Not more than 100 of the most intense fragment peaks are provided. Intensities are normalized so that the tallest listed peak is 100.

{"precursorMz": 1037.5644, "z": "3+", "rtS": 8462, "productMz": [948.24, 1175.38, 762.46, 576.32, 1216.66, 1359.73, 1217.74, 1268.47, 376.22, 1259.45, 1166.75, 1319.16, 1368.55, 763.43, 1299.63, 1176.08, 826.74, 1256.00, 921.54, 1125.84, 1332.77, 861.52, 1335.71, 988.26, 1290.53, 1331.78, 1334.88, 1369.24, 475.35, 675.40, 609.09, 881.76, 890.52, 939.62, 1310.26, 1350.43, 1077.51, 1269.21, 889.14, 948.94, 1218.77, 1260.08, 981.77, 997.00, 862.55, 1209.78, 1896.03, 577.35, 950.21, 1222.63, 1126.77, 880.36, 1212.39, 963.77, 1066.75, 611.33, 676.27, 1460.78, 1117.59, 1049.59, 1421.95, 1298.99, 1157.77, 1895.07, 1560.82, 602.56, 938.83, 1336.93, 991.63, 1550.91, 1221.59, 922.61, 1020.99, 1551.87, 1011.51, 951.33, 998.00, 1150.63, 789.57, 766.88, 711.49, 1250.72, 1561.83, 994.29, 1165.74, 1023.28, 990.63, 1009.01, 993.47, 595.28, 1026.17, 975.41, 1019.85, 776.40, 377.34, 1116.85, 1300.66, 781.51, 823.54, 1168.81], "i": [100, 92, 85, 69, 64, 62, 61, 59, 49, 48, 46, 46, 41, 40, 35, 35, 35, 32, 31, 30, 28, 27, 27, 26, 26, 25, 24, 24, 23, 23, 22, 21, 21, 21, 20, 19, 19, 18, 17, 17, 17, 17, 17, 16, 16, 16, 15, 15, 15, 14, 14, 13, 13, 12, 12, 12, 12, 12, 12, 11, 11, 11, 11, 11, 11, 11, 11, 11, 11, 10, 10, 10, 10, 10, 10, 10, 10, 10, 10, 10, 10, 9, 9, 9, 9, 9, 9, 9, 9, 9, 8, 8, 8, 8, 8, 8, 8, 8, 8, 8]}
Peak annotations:
948.24  b17^2+
1175.38  b21^2+
762.46  y5
576.32  y3
1216.66  y9
1217.74  y9 M+1
1268.47  b23^2+
376.22  y1
1319.16  b24^2+
1368.55  b25^2+
763.43  y5 M+1
826.74  b15^2+
921.54  b8
1125.84  b20^2+
861.52  y6
1331.78  y10
1334.88  b12
475.35  y2
675.40  y4
890.52  b16^2+
889.14  y14^2+
997.00  b18^2+
862.55  y6 M+1
1209.78  b22-18^2+
1896.03  b17 M+1
611.33  b11^2+
676.27  y4 M+1
1049.59  b9
1895.07  b17
1560.82  y12
1550.91  b14
1221.59  b11
922.61  b8 M+1
1551.87  b14 M+1
1150.63  b10
766.88  b14-18^2+
711.49  b13^2+
1561.83  y12 M+1
990.63  y7
595.28  b5
776.40  b14^2+
377.34  y1 M+1
Candidates:
* RPLIDQVVQTALSETQDPEEVSVTVK[TMT6plex] | 0.99
Mass error: +0.1 ppm; Intensity explained: 55%; Cleavages seen: 19 of 25; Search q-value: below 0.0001; Protein: Clathrin heavy chain 1 (CLTC, Q00610); Protein positions: 968-993; Order taken from the database: R1-D5, Q6-V8

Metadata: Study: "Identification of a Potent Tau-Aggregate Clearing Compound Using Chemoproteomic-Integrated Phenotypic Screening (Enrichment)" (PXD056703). This one is from Homo sapiens. Conditions of this sample: strain: SH-SY5Y; material: cell lysate; extract: streptavidin enrichment of probe-labelled proteins. The peptides result from digestion with trypsin. Instrument = Orbitrap Fusion Lumos; fragmentation = CID. Fragments were measured at unit resolution, so match them within 0.5 m/z.